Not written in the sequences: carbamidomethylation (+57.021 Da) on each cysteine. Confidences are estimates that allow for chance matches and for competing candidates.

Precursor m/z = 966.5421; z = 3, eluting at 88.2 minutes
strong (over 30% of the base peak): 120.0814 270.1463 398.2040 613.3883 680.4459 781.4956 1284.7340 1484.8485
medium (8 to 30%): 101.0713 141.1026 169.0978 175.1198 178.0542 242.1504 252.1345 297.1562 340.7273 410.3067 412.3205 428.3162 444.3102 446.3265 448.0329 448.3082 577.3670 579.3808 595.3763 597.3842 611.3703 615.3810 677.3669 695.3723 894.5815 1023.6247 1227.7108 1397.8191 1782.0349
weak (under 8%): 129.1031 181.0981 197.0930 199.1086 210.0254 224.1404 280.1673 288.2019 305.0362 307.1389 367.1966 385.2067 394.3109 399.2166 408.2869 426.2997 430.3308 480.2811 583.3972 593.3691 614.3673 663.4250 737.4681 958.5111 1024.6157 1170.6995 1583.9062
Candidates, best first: {"(+43.01)-TLATLKMSVQPTVSLGGFEITPPVVLR": 0.80, "TLATLK(+43.01)MSVQPTVSLGGFEITPPVVLR": 0.20}
These differ only in where the modification sits.
From protein: Nucleophosmin (NPM1, P06748)
Taxon: Homo sapiens
Precursor neutral mass: 2896.604 Da
Peak annotations (best match): 101.0713: Imm-Q; 120.0814: Imm-F; 175.1198: y(1); 181.0981: int PT-H2O; 199.1086: int PT; 288.2019: y(2); 340.7273: y(6)++; 385.2067: int PTVS; 583.3972: y(5); 614.3673: y(11)++; 663.4250: y(6)-NH3; 680.4459: y(6); 781.4956: y(7); 894.5815: y(8); 1023.6247: y(9); 1170.6995: y(10); 1227.7108: y(11); 1284.7340: y(12); 1397.8191: y(13); 1484.8485: y(14); 1583.9062: y(15); 1782.0349: y(17)

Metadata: The origin of the sample is Homo sapiens. Sample conditions: material: colon tissue; method: LC-MS/MS, Q Exactive HF. These are HCD spectra.